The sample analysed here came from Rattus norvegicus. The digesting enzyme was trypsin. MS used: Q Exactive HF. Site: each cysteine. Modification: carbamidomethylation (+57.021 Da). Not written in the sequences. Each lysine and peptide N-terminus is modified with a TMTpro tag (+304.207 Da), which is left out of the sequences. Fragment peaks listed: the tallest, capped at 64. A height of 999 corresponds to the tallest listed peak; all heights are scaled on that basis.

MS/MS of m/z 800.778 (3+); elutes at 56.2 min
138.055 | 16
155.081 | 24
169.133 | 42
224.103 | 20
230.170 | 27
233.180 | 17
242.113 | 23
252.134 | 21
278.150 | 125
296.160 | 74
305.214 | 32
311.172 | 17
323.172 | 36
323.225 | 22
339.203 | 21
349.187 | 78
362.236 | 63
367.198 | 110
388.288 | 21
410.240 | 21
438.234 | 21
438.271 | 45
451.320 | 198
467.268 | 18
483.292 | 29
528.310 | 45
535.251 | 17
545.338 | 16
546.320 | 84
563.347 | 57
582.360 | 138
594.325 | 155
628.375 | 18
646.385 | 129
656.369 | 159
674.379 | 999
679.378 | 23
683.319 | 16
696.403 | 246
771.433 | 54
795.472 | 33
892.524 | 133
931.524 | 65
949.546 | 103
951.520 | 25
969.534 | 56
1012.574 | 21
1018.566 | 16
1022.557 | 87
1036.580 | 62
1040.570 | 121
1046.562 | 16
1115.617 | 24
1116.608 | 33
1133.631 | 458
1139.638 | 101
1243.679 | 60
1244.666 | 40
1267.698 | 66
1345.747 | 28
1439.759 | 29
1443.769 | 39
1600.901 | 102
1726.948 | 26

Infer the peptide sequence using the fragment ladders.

For precursor m/z 800.778 and charge 3+: neutral mass 2399.312 Da.

y ions in order from the C-terminus, measured from water plus a proton (19.018):
y1 451.320: +432.302 = K(+304.21)
y2 582.360: +131.040 = M
y3 696.403: +114.043 = N
y4 795.472: +99.069 = V
y5 892.524: +97.052 = P
y6 949.546: +57.022 = G
y7 1036.580: +87.034 = S
y8 1133.631: +97.051 = P
y? 1726.948: +593.317 = a gap, left open
Beyond the last y ion, up to the whole peptide (MH+): 673.37 = a gap, left open

b ions: N-terminus first, starting mass one proton (1.007):
b1 362.236: +361.229 = G with the terminal +304.21
b3 546.320: +184.084 = a gap (could be P + S, in either order)
b4 674.379: +128.059 = Q
b5 771.433: +97.054 = P
b7 969.534: +198.101 = a gap (could be P + T, in either order)
b8 1040.570: +71.036 = A
b9 1139.638: +99.068 = V
b10 1267.698: +128.060 = Q

Sequence with mass gaps: G[gap 184.084]QP[gap 198.101]AVQPSGPVNMK.

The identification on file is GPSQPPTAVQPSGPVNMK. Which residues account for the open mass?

Gap 184.084 -> PS (184.085)
Gap 198.101 -> PT (198.100)
The peptide's calculated mass is 2399.313 Da.

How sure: 0.99
Annotation:
mz,ion
155.081,GP internal
224.103,PSG-H2O internal
242.113,PSG internal
278.150,PPT-H2O internal
296.160,PPT internal
305.214,whole tag
311.172,PVN internal
323.172,QPP internal
362.236,b1
367.198,PPTA internal
438.234,PSGPV internal
451.320,y1
528.310,b3-H2O
546.320,b3
582.360,y2
594.325,PPTAVQ internal
646.385,a4
656.369,b4-H2O
674.379,b4
679.378,y3-NH3
696.403,y3
771.433,b5
795.472,y4
892.524,y5
949.546,y6
951.520,b7-H2O
969.534,b7
1012.574,a8
1018.566,y7-H2O
1022.557,b8-H2O
1036.580,y7
1040.570,b8
1115.617,y8-H2O
1116.608,y8-NH3
1133.631,y8
1139.638,b9
1243.679,y9-H2O
1244.666,y9-NH3
1267.698,b10
1726.948,y14